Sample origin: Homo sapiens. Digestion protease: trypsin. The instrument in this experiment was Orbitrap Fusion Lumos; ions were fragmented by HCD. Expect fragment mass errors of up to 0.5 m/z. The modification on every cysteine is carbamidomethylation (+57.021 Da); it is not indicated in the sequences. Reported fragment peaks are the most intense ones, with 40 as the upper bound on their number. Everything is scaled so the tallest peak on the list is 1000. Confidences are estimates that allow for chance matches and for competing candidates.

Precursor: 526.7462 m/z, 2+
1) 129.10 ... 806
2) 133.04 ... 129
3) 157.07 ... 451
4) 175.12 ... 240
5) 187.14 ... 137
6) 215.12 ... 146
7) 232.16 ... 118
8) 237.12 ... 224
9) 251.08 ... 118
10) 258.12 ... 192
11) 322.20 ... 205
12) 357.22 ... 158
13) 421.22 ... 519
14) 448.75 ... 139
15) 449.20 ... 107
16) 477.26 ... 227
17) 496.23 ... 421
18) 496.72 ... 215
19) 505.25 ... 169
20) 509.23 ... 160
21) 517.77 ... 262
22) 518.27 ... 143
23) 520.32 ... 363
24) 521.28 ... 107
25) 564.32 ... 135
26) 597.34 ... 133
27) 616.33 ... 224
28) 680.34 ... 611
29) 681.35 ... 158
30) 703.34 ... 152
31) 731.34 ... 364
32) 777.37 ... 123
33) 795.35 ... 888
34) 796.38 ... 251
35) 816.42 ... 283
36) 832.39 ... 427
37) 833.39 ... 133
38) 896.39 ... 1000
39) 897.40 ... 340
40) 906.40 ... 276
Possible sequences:
1. (carb)-LTDCVVM(ox)R, probability 85%
Elemental formula: C41H73N13O15S2 | Precursor error: -1.1 ppm | Intensity explained: 65% | Backbone bonds with an ion: 7 of 7
Interpreted peaks: a1 at 129.10 | b1 at 157.07 | y1 at 175.12 | b2 at 258.12 | y2 at 322.20 | y3 at 421.22 | y7(2+) at 448.75 | a4 at 505.25 | prec-H2O(2+) at 517.77 | y4 at 520.32 | y4+i at 521.28 | y5 at 680.34 | y5+i at 681.35 | a6 at 703.34 | b6 at 731.34 | y6-H2O at 777.37 | y6 at 795.35 | y6+i at 796.38 | y7 at 896.39 | y7+i at 897.40